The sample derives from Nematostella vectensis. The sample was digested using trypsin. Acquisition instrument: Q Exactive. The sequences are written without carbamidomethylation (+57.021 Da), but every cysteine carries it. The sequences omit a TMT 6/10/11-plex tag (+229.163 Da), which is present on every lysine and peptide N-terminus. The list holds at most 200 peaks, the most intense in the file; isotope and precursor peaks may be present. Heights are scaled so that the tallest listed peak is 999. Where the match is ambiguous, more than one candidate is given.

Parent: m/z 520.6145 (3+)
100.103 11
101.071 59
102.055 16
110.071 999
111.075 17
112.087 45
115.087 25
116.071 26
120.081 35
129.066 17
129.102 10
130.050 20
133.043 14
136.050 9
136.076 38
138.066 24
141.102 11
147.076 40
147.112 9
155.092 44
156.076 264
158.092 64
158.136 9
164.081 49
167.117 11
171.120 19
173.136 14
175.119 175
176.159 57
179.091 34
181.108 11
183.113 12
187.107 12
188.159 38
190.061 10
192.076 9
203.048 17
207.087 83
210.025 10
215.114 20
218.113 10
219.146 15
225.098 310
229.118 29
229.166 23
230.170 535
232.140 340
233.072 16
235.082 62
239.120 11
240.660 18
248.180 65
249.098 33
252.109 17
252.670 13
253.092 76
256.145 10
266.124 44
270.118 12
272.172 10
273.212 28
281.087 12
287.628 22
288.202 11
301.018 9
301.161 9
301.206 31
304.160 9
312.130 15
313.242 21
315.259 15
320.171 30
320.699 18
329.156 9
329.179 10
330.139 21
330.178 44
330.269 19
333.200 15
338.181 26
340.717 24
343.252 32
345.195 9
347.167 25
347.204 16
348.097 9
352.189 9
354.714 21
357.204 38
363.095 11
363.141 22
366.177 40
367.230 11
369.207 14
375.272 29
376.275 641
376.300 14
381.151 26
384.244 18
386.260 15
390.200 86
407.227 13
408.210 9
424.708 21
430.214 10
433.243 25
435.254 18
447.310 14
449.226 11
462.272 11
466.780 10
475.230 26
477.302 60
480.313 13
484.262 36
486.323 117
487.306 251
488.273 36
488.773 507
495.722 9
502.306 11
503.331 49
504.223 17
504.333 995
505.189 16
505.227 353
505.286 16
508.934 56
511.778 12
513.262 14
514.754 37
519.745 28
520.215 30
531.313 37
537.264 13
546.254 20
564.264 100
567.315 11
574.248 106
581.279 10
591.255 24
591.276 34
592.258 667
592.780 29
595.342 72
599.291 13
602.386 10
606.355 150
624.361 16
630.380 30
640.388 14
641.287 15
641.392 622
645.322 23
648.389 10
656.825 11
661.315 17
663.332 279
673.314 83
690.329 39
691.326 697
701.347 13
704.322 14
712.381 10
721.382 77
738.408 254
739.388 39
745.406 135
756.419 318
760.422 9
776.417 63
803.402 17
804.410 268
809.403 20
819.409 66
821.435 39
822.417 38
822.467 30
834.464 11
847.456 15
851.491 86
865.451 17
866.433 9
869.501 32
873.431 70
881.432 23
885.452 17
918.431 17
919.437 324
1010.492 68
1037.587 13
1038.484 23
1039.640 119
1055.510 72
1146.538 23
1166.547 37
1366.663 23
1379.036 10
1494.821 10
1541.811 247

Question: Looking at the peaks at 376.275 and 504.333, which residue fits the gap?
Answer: Gap 128.058: glutamine (Q), residue mass 128.059.

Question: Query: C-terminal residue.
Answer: K = lysine.

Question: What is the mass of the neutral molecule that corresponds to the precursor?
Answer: Neutral mass = 3 × (m/z − 1.00728) = 1558.822 Da.

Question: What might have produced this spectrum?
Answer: CDSVLN[+0.9840]HQK [99%]

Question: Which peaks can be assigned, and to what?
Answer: {"101.071": "immonium Q", "110.071": "immonium H", "111.075": "immonium H isotope", "133.043": "immonium C(cam)", "187.107": "internal SV", "225.098": "internal N[+0.9840]H-CO", "229.118": "internal LN[+0.9840]", "230.170": "cleaved tag", "252.670": "y2++", "253.092": "internal N[+0.9840]H", "266.124": "internal HQ", "366.177": "internal LN[+0.9840]H", "376.275": "y1+", "381.151": "internal N[+0.9840]HQ", "390.200": "b1+", "435.254": "y5++", "486.323": "y2-H2O+", "487.306": "y2-NH3+", "504.333": "y2+", "505.227": "b2+", "564.264": "a3+", "574.248": "b3-H2O+", "592.258": "b3+", "592.780": "b8++", "624.361": "y3-NH3+", "641.392": "y3+", "663.332": "a4+", "673.314": "b4-H2O+", "691.326": "b4+", "738.408": "y4-H2O+", "739.388": "y4-NH3+", "756.419": "y4+", "776.417": "a5+", "804.410": "b5+", "869.501": "y5+", "919.437": "b6+", "1037.587": "y7-H2O+", "1038.484": "b7-H2O+", "1166.547": "b8-H2O+"}

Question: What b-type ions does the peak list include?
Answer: b1, b2, b3, b4, b5, b6 and b8.

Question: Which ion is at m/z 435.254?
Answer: The m/z 435.254 peak is y5++, meaning the last 5 residues (LNHQK), charge 2+.

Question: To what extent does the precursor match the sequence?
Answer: Since the calculated m/z is 520.6133, the error works out to +2.4 ppm.